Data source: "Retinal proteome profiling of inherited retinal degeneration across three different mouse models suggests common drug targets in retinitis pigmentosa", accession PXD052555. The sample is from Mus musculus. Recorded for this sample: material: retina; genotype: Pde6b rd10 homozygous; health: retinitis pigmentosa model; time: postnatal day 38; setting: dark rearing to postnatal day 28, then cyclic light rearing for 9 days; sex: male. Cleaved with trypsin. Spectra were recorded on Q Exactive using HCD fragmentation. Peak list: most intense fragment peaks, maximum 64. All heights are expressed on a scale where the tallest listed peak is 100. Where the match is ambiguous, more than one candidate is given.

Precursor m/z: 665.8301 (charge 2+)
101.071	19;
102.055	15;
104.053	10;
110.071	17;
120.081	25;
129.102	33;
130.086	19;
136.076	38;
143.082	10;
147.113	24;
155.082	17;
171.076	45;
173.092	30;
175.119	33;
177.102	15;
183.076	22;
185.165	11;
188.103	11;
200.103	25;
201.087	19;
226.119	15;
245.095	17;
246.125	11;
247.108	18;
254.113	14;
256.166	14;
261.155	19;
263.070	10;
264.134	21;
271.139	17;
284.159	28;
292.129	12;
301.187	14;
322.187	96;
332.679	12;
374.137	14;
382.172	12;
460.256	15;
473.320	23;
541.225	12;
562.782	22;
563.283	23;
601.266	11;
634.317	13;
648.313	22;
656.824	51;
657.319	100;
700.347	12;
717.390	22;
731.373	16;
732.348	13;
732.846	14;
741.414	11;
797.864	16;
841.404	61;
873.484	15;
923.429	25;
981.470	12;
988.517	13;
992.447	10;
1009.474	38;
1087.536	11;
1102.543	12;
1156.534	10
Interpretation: QYVFERGEFR
Assignment confidence: fairly high
Chemical formula: C61H87N17O17
Calculated mass: 1329.6466 Da
Mass error: -0.7 ppm
Share of listed intensity explained: 37%
Bonds covered: 4 of 9
From protein: Beta-crystallin B3 (Crybb3, Q9JJU9)
Protein positions: 170-179
Neutral mass: 1329.646 Da
Assignments: 175.119 (y1); 322.187 (y2); 332.679 (y5^2); 292.129 (b2); 1009.474 (b8); 1156.534 (b9); 923.429 (y7-NH3); 992.447 (b8-NH3); 101.071 (a1); 264.134 (a2); 656.824 (p-H2O^2); 657.319 (p-NH3^2); 102.055 (imm. E); 120.081 (imm. F); 136.076 (imm. Y)